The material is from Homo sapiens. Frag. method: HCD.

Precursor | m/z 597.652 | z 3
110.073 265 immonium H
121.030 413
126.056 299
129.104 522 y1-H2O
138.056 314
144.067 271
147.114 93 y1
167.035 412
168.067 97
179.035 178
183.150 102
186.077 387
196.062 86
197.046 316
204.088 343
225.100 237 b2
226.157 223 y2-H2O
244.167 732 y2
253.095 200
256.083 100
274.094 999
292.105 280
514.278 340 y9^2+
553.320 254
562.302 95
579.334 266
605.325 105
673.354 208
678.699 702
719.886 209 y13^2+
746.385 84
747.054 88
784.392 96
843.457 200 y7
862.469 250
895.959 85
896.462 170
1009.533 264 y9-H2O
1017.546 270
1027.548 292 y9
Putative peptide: HSKPISNPSDNKELPK (prob. 90%)
Calculated mass: 1789.9323 Da; Source protein: Trans-Golgi network integral membrane protein 2 (TGOLN2, O43493); Species: Homo sapiens; Measured neutral mass: 1789.934 Da